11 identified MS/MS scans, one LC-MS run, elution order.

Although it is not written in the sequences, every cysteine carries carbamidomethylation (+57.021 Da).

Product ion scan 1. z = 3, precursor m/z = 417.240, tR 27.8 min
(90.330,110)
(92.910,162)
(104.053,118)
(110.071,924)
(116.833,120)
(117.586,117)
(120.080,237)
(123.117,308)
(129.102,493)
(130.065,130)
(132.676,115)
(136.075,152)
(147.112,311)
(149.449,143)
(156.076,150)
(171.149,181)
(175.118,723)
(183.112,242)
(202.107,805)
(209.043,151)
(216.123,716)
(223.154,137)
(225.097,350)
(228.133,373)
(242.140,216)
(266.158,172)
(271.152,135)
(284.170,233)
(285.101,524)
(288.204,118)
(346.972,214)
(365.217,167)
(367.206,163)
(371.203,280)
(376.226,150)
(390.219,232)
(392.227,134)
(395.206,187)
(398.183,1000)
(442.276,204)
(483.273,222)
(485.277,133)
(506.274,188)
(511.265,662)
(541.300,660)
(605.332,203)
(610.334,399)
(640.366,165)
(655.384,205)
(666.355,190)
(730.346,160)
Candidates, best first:
- M[+15.9949]HLIVVGLSHK (confident)
Matched peaks: 104.053 [immonium M] | 110.071 [immonium H] | 129.102 [y_1-H2O] | 147.112 [y_1] | 266.158 [y_2-H2O] | 271.152 [y_5^2] | 284.170 [y_2] | 285.101 [b_2] | 371.203 [y_3] | 398.183 [b_3] | 483.273 [a_4] | 511.265 [b_4] | 541.300 [y_5] | 610.334 [b_5] | 640.366 [y_6]

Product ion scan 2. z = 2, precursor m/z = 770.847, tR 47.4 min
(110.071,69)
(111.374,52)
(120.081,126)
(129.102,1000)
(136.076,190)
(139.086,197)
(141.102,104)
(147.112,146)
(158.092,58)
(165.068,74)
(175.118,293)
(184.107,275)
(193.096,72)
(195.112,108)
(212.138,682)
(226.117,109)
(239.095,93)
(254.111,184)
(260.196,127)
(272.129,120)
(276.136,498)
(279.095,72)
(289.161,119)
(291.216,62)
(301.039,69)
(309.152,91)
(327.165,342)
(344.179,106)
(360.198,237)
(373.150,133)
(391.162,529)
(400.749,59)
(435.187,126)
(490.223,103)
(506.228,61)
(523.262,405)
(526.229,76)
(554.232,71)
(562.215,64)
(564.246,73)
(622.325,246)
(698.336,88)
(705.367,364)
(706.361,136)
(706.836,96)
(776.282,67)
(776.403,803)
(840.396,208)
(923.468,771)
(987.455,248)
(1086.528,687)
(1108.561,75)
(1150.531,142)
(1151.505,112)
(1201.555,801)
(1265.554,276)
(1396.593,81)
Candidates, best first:
- M[+15.9949]KDYFAM[+15.9949]VYANR (confident)
Matched peaks: 120.081 [immonium F] | 136.076 [immonium Y] | 158.092 [y_1-NH3] | 175.118 [y_1] | 212.138 [b_2-CH4SO] | 276.136 [b_2] | 289.161 [y_2] | 327.165 [b_3-CH4SO] | 360.198 [y_3] | 373.150 [b_3-H2O] | 391.162 [b_3] | 506.228 [y_4-NH3] | 523.262 [y_4] | 526.229 [a_4] | 554.232 [b_4] | 622.325 [y_5] | 705.367 [y_6-CH4SO] | 776.403 [y_7-CH4SO] | 840.396 [y_7] | 923.468 [y_8-CH4SO] | 1086.528 [y_9-CH4SO] | 1150.531 [y_9] | 1201.555 [y_10-CH4SO] | 1265.554 [y_10]

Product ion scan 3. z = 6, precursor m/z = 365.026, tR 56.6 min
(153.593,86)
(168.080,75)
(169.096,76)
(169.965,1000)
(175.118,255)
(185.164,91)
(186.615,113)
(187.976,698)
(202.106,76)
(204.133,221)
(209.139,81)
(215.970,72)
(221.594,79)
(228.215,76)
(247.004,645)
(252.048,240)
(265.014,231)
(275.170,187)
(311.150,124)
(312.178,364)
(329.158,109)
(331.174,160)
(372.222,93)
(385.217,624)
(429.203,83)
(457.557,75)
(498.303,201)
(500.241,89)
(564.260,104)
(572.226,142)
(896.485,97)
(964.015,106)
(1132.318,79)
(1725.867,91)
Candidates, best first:
- RLDLAVEAAHVGIFEHDHR (probable)
Matched peaks: 175.118 [y_1] | 312.178 [y_2] | 385.217 [b_3] | 498.303 [b_4] | 564.260 [y_4]

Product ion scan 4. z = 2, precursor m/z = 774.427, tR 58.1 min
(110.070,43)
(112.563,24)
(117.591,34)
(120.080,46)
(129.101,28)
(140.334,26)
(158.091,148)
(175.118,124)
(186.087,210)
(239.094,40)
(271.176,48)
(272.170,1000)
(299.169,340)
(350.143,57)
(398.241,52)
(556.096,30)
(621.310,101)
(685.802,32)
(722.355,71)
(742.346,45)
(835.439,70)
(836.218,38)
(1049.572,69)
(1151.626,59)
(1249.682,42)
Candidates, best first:
- NAIVTTLLTPHDPR (confident)
Matched peaks: 110.070 [immonium H] | 158.091 [a_2] | 175.118 [y_1] | 186.087 [b_2] | 271.176 [a_3] | 272.170 [y_2] | 299.169 [b_3] | 350.143 [PHD internal] | 398.241 [b_4] | 621.310 [y_5] | 722.355 [y_6] | 835.439 [y_7] | 1049.572 [y_9] | 1249.682 [y_11]

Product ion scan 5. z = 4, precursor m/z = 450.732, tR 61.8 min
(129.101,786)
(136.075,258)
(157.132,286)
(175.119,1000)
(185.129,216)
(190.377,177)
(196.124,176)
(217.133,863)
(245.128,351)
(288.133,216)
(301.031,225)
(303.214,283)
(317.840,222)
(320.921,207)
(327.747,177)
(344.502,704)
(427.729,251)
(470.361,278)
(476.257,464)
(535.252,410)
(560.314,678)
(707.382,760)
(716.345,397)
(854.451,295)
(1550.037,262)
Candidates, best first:
- DGKFSISNPFFGAEKR (probable)
Matched peaks: 175.119 [y_1] | 217.133 [PF-CO internal] | 245.128 [PF internal] | 303.214 [y_2] | 317.840 [y_8^3] | 427.729 [y_7^2] | 476.257 [y_8^2] | 535.252 [b_5] | 560.314 [y_5] | 707.382 [y_6] | 854.451 [y_7]

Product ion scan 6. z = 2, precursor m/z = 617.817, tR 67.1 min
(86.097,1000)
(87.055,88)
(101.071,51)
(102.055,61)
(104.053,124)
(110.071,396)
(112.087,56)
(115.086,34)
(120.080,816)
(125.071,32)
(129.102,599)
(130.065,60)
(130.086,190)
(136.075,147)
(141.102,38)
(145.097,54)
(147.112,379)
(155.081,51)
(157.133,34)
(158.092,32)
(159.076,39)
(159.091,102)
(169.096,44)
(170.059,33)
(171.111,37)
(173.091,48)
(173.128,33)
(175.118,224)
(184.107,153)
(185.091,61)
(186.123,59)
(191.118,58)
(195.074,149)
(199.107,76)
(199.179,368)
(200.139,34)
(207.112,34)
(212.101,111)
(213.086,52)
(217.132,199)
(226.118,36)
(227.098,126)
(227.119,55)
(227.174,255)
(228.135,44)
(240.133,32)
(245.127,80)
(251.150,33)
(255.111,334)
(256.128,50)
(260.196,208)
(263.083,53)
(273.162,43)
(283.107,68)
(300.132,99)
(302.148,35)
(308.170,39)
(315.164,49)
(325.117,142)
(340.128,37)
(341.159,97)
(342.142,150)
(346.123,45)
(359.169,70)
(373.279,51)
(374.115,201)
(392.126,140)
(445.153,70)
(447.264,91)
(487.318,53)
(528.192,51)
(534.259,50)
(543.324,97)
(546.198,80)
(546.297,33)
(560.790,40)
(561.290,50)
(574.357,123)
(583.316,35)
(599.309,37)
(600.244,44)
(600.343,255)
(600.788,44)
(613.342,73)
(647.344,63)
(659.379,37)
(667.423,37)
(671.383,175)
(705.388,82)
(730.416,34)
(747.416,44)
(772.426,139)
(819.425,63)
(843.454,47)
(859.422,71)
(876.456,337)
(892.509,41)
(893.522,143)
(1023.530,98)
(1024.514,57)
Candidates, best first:
- NPFGNMSNILK (probable)
Matched peaks: 86.097 [immonium L/I] | 87.055 [a_1] | 104.053 [immonium M] | 120.080 [immonium F] | 129.102 [y_1-H2O] | 130.086 [y_1-NH3] | 147.112 [y_1] | 184.107 [a_2] | 195.074 [b_2-NH3] | 212.101 [b_2] | 260.196 [y_2] | 302.148 [PFG internal] | 315.164 [SNI internal] | 341.159 [b_3-H2O] | 342.142 [b_3-NH3] | 359.169 [b_3] | 373.279 [y_3] | 487.318 [y_4] | 560.790 [y_10^2] | 561.290 [y_10^2 M+1] | 574.357 [y_5] | 705.388 [y_6] | 819.425 [y_7] | 859.422 [y_8-NH3] | 876.456 [y_8] | 1023.530 [y_9]

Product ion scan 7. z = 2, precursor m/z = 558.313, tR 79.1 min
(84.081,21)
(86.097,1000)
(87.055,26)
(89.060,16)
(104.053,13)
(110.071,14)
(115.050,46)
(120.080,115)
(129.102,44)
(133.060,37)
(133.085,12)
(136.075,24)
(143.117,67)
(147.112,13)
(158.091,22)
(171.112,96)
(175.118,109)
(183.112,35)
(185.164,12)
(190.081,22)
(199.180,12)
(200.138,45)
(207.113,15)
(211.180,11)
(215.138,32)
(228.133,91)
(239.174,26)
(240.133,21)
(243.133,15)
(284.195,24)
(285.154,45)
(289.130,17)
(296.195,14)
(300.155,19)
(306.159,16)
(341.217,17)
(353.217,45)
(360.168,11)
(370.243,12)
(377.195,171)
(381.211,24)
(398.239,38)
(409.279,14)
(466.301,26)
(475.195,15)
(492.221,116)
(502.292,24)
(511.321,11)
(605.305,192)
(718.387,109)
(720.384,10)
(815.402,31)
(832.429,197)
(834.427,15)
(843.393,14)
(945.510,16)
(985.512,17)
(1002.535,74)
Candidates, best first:
- LGINLLDAMR (confident)
Matched peaks: 86.097 [immonium L/I] | 87.055 [immonium N] | 104.053 [immonium M] | 143.117 [a_2] | 158.091 [y_1-NH3] | 171.112 [b_2] | 175.118 [y_1] | 200.138 [IN-CO internal] | 228.133 [IN internal] | 284.195 [b_3] | 285.154 [GIN internal] | 289.130 [y_2-NH3] | 300.155 [LDA internal] | 306.159 [y_2] | 341.217 [INL internal] | 360.168 [y_3-NH3] | 370.243 [a_4] | 377.195 [y_3] | 381.211 [b_4-NH3] | 398.239 [b_4] | 475.195 [y_4-NH3] | 492.221 [y_4] | 511.321 [b_5] | 605.305 [y_5] | 718.387 [y_6] | 815.402 [y_7-NH3] | 832.429 [y_7] | 945.510 [y_8] | 985.512 [y_9-NH3] | 1002.535 [y_9]

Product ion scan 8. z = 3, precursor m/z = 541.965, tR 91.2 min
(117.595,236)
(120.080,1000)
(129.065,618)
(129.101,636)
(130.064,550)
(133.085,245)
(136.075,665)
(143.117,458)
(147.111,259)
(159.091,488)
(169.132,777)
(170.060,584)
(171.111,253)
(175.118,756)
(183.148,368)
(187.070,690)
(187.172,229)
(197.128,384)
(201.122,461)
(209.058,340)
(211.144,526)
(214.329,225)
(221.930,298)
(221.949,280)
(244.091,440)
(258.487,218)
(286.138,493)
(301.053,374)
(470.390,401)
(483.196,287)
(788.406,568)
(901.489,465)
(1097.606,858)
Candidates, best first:
- GADAVIPVLEAYLHR (probable)
Matched peaks: 129.065 [b_2] | 136.075 [immonium Y] | 175.118 [y_1] | 244.091 [b_3] | 286.138 [DAV internal] | 788.406 [y_6] | 901.489 [y_7] | 1097.606 [y_9]

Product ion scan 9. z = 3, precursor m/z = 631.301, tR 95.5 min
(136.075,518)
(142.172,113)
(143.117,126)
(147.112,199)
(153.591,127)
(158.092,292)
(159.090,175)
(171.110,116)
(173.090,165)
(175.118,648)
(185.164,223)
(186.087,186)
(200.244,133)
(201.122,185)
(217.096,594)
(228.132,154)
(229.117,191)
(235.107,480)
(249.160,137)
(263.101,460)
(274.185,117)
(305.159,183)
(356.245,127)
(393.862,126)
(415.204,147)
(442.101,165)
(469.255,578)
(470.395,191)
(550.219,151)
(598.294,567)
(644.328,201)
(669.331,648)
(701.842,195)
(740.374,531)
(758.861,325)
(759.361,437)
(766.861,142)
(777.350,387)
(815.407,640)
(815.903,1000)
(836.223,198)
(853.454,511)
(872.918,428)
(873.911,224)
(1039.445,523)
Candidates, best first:
- FDLNDRYDLAAEFFR (confident)
Matched peaks: 136.075 [immonium Y] | 158.092 [y_1-NH3] | 175.118 [y_1] | 201.122 [DL-CO internal] | 228.132 [LN internal] | 229.117 [DL internal] | 235.107 [a_2] | 263.101 [b_2] | 305.159 [y_2-NH3] | 469.255 [y_3] | 598.294 [y_4] | 644.328 [y_10^2] | 669.331 [y_5] | 701.842 [y_11^2] | 740.374 [y_6] | 758.861 [y_12^2] | 759.361 [y_12^2 M+1] | 777.350 [b_13-NH3^2] | 815.407 [y_13^2] | 815.903 [y_13^2 M+1] | 853.454 [y_7] | 872.918 [y_14^2] | 1039.445 [b_8]

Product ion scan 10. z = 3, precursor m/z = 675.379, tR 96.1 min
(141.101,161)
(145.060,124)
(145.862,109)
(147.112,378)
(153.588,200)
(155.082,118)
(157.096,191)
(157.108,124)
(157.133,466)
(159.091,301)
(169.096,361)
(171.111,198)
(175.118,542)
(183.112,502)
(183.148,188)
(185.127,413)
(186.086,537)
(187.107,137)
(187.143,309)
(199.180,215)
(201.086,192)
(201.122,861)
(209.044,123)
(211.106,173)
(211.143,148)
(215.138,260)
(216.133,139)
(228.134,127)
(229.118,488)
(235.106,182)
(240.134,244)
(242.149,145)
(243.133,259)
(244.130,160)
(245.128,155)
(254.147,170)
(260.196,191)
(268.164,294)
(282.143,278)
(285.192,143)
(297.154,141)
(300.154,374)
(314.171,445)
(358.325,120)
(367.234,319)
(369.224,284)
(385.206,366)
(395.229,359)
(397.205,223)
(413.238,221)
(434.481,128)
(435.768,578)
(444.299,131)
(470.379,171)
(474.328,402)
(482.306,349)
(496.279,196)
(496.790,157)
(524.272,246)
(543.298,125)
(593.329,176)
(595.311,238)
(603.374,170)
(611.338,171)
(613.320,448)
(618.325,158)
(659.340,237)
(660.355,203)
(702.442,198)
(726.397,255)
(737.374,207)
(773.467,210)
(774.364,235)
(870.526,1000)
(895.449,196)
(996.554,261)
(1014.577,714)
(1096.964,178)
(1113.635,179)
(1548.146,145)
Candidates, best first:
- EVAIEALGQVGSPAVETLLK (confident)
Matched peaks: 141.101 [PA-CO internal] | 145.060 [GS internal] | 147.112 [y_1] | 157.096 [VG internal] | 157.133 [AI-CO internal] | 169.096 [PA internal] | 171.111 [VA internal] | 185.127 [AI internal] | 186.086 [GQ internal] | 187.143 [y_3^2] | 201.086 [EA internal] | 201.122 [a_2] | 211.106 [b_2-H2O] | 215.138 [TL internal] | 228.134 [QV internal] | 229.118 [b_2] | 242.149 [ALG internal] | 243.133 [IE internal] | 244.130 [VGS internal] | 260.196 [y_2] | 268.164 [PAV internal] | 282.143 [b_3-H2O] | 300.154 [b_3] | 314.171 [AIE internal] | 385.206 [AIEA internal] | 395.229 [b_4-H2O] | 397.205 [PAVE internal] | 413.238 [b_4] | 435.768 [y_8^2] | 474.328 [y_4] | 524.272 [b_5-H2O] | 595.311 [b_6-H2O] | 603.374 [y_5] | 611.338 [PAVETL internal] | 613.320 [b_6] | 702.442 [y_6] | 726.397 [b_7] | 773.467 [y_7] | 870.526 [y_8] | 996.554 [y_10-H2O] | 1014.577 [y_10] | 1113.635 [y_11]

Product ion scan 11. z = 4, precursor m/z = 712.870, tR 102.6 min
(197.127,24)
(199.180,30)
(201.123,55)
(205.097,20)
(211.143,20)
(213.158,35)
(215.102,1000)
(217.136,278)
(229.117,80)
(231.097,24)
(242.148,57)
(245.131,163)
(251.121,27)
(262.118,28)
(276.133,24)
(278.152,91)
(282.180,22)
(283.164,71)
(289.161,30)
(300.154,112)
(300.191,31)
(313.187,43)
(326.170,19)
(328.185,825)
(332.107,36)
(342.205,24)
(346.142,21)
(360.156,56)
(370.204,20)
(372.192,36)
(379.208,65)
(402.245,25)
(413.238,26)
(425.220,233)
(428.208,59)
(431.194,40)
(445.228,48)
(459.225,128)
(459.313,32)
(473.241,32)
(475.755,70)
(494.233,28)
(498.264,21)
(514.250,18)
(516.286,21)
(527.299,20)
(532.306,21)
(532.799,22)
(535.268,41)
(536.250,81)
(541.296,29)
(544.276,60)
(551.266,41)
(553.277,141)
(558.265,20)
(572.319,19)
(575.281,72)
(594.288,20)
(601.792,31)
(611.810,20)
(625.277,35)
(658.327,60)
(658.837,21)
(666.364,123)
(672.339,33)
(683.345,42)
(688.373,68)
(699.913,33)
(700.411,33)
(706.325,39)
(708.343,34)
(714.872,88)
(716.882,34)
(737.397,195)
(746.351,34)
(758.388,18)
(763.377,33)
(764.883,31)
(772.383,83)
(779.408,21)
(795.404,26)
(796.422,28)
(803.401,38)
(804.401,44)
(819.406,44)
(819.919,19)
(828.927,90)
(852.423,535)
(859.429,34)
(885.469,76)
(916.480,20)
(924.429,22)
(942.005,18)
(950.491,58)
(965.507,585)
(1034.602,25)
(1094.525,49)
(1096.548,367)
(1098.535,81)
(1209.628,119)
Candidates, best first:
- AKGM[+15.9949]GADVIVTEIDPLKGLEAVMDGFR (probable)
Matched peaks: 379.208 [y_3] | 494.233 [y_4] | 514.250 [b_6-H2O] | 611.810 [y_11^2] | 625.277 [y_5] | 706.325 [y_6-H2O] | 716.882 [y_13^2] | 746.351 [b_8] | 859.429 [b_9] | 924.429 [y_8] | 1094.525 [y_10]
Further peaks fit a co-eluting peptide: DVLMIDALQFMK (2+, m/z 712.37): 215.102 [b_2] | 278.152 [y_2] | 328.185 [b_3] | 425.220 [y_3] | 459.225 [b_4] | 553.277 [y_4] | 666.364 [y_5] | 737.397 [y_6] | 852.423 [y_7] | 965.507 [y_8] | 1096.548 [y_9] | 1209.628 [y_10]

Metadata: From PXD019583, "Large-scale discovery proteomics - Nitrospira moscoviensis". organism=Nitrospira moscoviensis. Experimental condition: run type: fraction series; strain: M-1; genome: NZ_CP011801.1; material: cells; medium: NOB mineral salts medium with nitrite; setting: membrane bioreactor, steady state; extract: soluble protein fraction, high pH reversed-phase fractionated; fraction: high pH fraction 6. Protease for the digest: trypsin. Tandem mass spectra were obtained on Q Exactive.